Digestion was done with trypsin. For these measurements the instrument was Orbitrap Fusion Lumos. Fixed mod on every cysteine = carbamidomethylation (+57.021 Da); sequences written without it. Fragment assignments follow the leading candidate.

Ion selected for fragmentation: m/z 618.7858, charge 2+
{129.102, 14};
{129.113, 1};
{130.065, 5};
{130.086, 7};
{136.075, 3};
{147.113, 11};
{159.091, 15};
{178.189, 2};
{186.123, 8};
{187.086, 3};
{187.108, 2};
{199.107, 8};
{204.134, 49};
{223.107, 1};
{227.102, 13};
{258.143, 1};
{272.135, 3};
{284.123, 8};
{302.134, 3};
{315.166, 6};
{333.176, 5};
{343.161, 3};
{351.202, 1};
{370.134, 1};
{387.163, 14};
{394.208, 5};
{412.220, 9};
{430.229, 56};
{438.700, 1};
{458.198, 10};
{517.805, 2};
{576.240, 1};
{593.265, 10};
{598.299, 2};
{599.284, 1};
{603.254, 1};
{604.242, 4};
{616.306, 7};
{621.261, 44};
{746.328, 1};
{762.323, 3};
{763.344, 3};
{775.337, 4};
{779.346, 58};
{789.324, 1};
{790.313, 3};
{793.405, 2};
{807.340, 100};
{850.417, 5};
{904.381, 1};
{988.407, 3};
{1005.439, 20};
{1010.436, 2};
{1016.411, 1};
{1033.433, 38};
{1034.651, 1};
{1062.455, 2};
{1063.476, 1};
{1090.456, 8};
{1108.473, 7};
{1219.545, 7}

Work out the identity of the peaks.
{"129.102": "y1-H2O", "129.113": "a1", "130.086": "y1-NH3", "136.075": "imm Y", "147.113": "y1", "159.091": "imm W", "186.123": "y2-H2O", "187.108": "y2-NH3", "199.107": "int. PE-CO", "204.134": "y2", "227.102": "int. PE", "272.135": "b2", "284.123": "int. PEG", "315.166": "y3-H2O", "333.176": "y3", "370.134": "b3-NH3", "387.163": "b3", "412.220": "y4-H2O", "430.229": "y4", "458.198": "b4", "576.240": "int. YWPE", "593.265": "a5", "598.299": "y5-H2O", "599.284": "y5-NH3", "603.254": "b5-H2O", "616.306": "y5", "621.261": "b5", "779.346": "a6", "789.324": "b6-H2O", "790.313": "b6-NH3", "807.340": "b6", "1005.439": "a8", "1016.411": "b8-NH3", "1033.433": "b8", "1062.455": "y9-H2O", "1090.456": "b9"}

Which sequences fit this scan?
RDDAYWPEGK
Conf.: very high, 99%
Other contenders: none found

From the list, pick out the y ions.
y1, y2, y3, y4 and y5.

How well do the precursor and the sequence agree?
Taking 618.7858 as the calculated m/z, the error equals 0.0 ppm.

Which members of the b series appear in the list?
b2, b3, b4, b5, b6, b8 and b9.

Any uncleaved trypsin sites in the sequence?
Yes, 1; the enzyme did not cut after R1.